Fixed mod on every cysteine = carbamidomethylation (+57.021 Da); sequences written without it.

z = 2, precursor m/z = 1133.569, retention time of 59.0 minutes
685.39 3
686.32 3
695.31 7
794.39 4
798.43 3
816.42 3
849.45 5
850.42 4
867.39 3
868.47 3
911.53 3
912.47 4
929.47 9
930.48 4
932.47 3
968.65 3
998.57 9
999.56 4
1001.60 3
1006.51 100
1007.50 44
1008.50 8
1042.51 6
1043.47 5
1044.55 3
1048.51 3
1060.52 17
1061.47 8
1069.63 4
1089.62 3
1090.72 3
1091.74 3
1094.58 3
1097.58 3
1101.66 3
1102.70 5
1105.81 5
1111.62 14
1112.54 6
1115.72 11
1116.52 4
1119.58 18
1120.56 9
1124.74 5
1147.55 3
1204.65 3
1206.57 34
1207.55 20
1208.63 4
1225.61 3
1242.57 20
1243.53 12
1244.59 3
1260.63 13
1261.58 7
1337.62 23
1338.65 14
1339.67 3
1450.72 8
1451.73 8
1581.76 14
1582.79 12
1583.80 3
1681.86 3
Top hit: LQQDTVMLMSLPDVCQLFK, good, 90%
Mods: only the fixed ones
Theoretical neutral mass: 2265.1207 Da
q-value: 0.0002
Precursor neutral mass: 2265.123 Da
Peptide ends: one end was not made by the enzyme
Ions assigned:
mz,ion
695.31,y5
794.39,y6
1006.51,y8
1119.58,y9
1206.57,y10
1337.62,y11
1450.72,y12
1581.76,y13
685.39,b6
816.42,b7
929.47,b8
1060.52,b9
1147.55,b10
1260.63,b11
1101.66,y9-18
798.43,b7-18
911.53,b8-18
912.47,b8-17
1042.51,b9-18
1242.57,b11-18
1124.74,prec-18^2+
930.48,b8 iso1
1007.50,y8 iso1
1061.47,b9 iso1
1120.56,y9 iso1
1207.55,y10 iso1
1243.53,b11-18 iso1
1261.58,b11 iso1
1338.65,y11 iso1
1451.73,y12 iso1
1582.79,y13 iso1

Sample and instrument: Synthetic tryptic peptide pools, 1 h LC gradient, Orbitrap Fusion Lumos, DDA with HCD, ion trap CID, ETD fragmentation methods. Experimental condition: run type: standard; material: synthetic tryptic peptide pool. Tandem mass spectra were obtained by CID. MS2 resolution: low (0.5 m/z tolerance). Origin: chemical peptide synthesis.